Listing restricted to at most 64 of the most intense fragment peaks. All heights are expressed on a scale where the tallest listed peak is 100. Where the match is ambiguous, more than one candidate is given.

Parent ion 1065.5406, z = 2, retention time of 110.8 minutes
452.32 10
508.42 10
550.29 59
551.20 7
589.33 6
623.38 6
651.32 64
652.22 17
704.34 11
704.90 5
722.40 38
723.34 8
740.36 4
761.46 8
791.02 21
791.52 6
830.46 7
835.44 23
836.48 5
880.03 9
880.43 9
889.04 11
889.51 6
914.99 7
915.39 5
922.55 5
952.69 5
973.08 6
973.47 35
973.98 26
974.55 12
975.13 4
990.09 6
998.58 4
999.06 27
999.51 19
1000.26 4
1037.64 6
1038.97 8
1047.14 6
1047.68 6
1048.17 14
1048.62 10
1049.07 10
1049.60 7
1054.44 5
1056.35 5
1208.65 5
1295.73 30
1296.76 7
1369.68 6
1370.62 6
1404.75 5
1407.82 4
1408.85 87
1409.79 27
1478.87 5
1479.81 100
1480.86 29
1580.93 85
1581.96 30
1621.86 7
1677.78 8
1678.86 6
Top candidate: [+304.2071]-TEIIC[+57.0215]C[+57.0215]TLIATPVGYD (very likely)
Modified residues: a TMTpro tag on the N-terminus, carbamidomethylation on C5 and carbamidomethylation on C6
Calculated mass: 2129.0709 Da
Measured neutral mass: 2129.067 Da
Cleavage: one end was not made by the enzyme
Order not shown by the fragments: T1-I4, C5-L8, V13-D16
Peak assignments:
452.32 10 ?
508.42 10 ?
550.29 59 y5
551.20 7 y5 isotope
589.33 6 ?
623.38 6 ?
651.32 64 y6
652.22 17 y6 isotope
704.34 11 y7-H2O
704.90 5 ?
722.40 38 y7
723.34 8 y7 isotope
740.36 4 ?
761.46 8 b4
791.02 21 ?
791.52 6 ?
830.46 7 ?
835.44 23 y8
836.48 5 y8 isotope
880.03 9 ?
880.43 9 ?
889.04 11 ?
889.51 6 ?
914.99 7 ?
915.39 5 ?
922.55 5 ?
952.69 5 ?
973.08 6 ?
973.47 35 ?
973.98 26 ?
974.55 12 ?
975.13 4 ?
990.09 6 ?
998.58 4 ?
999.06 27 ?
999.51 19 ?
1000.26 4 ?
1037.64 6 ?
1038.97 8 ?
1047.14 6 ?
1047.68 6 ?
1048.17 14 ?
1048.62 10 ?
1049.07 10 ?
1049.60 7 ?
1054.44 5 ?
1056.35 5 ?
1208.65 5 ?
1295.73 30 b8
1296.76 7 b8 isotope
1369.68 6 y12
1370.62 6 y12 isotope
1404.75 5 ?
1407.82 4 ?
1408.85 87 b9
1409.79 27 b9 isotope
1478.87 5 ?
1479.81 100 b10
1480.86 29 b10 isotope
1580.93 85 b11
1581.96 30 b11 isotope
1621.86 7 ?
1677.78 8 b12
1678.86 6 b12 isotope

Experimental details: The biological source of the sample is Macaca mulatta. Conditions of this sample: run type: fraction series; material: seminal fluid; mixed conditions: pre-THC, moderate THC, heavy THC and post-discontinuation samples plus pooled reference. The protein sample was treated with trypsin for digestion. The spectra were recorded on Orbitrap Fusion. Fragments were measured at unit resolution, so match them within 0.5 m/z.